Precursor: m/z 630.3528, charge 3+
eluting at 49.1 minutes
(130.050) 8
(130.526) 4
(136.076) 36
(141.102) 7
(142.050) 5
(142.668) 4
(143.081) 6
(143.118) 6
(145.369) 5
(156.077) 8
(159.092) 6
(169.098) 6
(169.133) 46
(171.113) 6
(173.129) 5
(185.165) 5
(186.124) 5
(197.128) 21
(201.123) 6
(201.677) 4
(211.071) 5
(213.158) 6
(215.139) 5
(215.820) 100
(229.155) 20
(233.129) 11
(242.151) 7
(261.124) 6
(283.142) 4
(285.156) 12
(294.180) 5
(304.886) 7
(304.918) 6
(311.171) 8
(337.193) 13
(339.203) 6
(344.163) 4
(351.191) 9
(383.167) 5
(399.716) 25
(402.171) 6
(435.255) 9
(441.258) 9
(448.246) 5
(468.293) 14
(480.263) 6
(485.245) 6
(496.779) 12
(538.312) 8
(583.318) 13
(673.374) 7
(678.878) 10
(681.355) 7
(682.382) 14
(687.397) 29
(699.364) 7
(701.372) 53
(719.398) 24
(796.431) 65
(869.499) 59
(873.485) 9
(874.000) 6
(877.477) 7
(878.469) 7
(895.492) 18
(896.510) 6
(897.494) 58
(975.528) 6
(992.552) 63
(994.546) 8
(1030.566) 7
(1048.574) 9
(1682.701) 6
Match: AVNRPYPVPVNVDRPVP, 0.99
Modified residues: none | Formula: C86H137N25O23 | Precursor error: +2.5 ppm | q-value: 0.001 | From protein: Uncharacterized protein (HERILL_LOCUS8358, A0A7R8URQ8) | Position in protein: 411-427 | Precursor neutral mass: 1888.037 Da | Order not shown by the fragments: A1-V2, R14-P15, V16-P17
Labelled peaks: 215.14 -> y2; 468.29 -> y4; 583.32 -> y5; 682.38 -> y6; 796.43 -> y7; 895.49 -> y8; 992.55 -> y9; 496.78 -> y9++; 171.11 -> b2; 285.16 -> b3; 441.26 -> b4; 538.31 -> b5; 701.37 -> b6; 351.19 -> b6++; 399.72 -> b7++; 897.49 -> b8; 994.55 -> b9; 197.13 -> y2-H2O; 294.18 -> y3-H2O; 878.47 -> y8-NH3; 975.53 -> y9-NH3; 143.12 -> a2; 673.37 -> a6; 869.50 -> a8; 233.13 -> internal PY-CO; 261.12 -> internal PY; 311.17 -> internal PVN; 485.25 -> internal NVDR; 136.08 -> immonium Y

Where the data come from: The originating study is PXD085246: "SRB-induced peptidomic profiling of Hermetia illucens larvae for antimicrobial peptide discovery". Source organism: Hermetia illucens. Sample details: material: whole larvae; time: fifth-instar larvae, 24 h after challenge; treatment: untreated control; extract: 8 M urea lysate, ultrafiltration filtrate (peptides). The experiment did not involve protease digestion of the sample. Measured on Q Exactive HF-X (HCD).